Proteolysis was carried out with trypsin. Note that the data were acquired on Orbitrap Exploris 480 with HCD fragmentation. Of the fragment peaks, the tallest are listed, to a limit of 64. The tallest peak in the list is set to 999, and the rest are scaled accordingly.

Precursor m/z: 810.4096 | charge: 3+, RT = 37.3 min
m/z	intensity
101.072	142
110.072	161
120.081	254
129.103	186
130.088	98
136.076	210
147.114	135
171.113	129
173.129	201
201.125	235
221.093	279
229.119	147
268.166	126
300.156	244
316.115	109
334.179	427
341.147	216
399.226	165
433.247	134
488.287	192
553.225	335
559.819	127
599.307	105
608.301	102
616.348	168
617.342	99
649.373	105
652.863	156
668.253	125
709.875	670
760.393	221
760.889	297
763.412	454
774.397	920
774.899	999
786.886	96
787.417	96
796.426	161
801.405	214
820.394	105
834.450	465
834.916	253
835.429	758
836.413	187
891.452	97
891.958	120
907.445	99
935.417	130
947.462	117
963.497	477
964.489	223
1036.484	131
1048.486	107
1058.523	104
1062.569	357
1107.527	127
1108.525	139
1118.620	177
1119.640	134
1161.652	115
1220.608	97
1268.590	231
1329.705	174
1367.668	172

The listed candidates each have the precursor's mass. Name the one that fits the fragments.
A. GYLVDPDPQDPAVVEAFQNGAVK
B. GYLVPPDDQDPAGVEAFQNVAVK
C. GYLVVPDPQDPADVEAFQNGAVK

A, i.e. GYLVDPDPQDPAVVEAFQNGAVK. b and y ions matched to peaks: 14 for A, 6 for B and 11 for C.

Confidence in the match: 99%
Assigned peaks: immonium Q = 101.072, immonium F = 120.081, y1-H2O = 129.103, y1-NH3 = 130.088, immonium Y = 136.076, y1 = 147.114, b2 = 221.093, internal PAV = 268.166, internal VEA = 300.156, b3 = 334.179, internal DPQ = 341.147, internal AVVE = 399.226, b4 = 433.247, y5 = 488.287, internal PDPQD = 553.225, y6 = 616.348, y7 = 763.412, y8 = 834.450, y16++ = 835.429, y9 = 963.497, y10 = 1062.569, y11 = 1161.652, b12 = 1268.590, y13 = 1329.705, b13 = 1367.668